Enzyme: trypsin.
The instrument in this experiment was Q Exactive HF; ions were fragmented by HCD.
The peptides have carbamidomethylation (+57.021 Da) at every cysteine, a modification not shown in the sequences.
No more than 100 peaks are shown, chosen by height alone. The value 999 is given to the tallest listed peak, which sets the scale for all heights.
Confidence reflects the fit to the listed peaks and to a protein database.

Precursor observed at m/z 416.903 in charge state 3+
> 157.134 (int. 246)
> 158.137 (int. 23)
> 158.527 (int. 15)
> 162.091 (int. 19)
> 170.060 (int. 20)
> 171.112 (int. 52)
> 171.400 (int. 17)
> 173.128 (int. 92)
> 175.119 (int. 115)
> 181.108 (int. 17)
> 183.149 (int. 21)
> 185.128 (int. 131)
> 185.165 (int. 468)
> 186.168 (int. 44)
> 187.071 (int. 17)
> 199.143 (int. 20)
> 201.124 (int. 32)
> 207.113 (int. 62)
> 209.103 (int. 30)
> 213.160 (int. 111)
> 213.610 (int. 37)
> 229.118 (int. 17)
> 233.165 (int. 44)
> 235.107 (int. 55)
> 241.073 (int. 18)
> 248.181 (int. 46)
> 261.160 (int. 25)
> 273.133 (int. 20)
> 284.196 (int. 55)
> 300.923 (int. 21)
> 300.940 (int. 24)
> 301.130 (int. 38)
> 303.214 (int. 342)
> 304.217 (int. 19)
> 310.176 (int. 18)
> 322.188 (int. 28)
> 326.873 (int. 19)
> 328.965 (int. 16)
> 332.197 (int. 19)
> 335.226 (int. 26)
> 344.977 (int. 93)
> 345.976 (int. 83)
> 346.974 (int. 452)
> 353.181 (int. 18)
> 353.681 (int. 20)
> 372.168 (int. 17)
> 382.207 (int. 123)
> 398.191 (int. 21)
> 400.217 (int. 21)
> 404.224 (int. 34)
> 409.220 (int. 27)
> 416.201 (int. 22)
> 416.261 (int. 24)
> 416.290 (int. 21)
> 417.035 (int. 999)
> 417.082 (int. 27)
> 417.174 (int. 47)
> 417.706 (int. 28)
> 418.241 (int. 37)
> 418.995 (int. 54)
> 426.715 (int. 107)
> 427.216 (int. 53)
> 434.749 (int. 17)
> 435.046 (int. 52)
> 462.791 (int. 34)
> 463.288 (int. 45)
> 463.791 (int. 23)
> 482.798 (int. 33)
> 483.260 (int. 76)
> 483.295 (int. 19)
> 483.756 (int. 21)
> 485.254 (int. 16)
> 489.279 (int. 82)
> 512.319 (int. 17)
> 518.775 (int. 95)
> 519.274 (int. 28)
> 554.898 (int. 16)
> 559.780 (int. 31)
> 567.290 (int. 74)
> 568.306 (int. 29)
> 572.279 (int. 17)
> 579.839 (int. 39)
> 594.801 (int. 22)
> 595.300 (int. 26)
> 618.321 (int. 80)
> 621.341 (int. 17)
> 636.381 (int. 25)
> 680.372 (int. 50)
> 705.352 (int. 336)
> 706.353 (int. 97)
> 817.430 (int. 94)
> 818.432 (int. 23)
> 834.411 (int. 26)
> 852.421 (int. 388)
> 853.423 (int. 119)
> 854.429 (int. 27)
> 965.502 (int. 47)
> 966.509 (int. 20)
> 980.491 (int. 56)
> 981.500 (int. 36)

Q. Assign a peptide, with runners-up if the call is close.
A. IVALFSEADKR
How sure: 0.99
Not ruled out: none in contention

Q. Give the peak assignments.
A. [(157.134, "AL-CO internal"), (158.137, "AL-CO internal iso1"), (171.112, "VA internal"), (175.119, "y1"), (185.128, "AL internal"), (185.165, "a2"), (186.168, "a2 iso1"), (187.071, "AD internal"), (207.113, "FS-CO internal"), (213.160, "b2"), (233.165, "LF-CO internal"), (235.107, "FS internal"), (261.160, "LF internal"), (284.196, "b3"), (303.214, "y2"), (304.217, "y2 iso1"), (332.197, "ALF internal"), (353.181, "y6 2+"), (426.715, "y7 2+"), (427.216, "y7 2+ iso1"), (483.260, "y8 2+"), (489.279, "y4"), (518.775, "y9 2+"), (519.274, "y9 2+ iso1"), (568.306, "y10 2+"), (618.321, "y5"), (705.352, "y6"), (706.353, "y6 iso1"), (834.411, "y7-H2O"), (852.421, "y7"), (853.423, "y7 iso1"), (854.429, "y7 iso2"), (965.502, "y8"), (966.509, "y8 iso1")]

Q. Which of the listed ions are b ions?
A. b2 and b3.

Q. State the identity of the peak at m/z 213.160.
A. The ion at m/z 213.160 is b2, corresponding to the first 2 residues (IV), charge 1+.

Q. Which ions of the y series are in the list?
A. y1, y2, y4, y5, y6, y7, y8, y9 and y10.

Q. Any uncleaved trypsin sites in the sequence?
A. 1, on the C-terminal side of K10.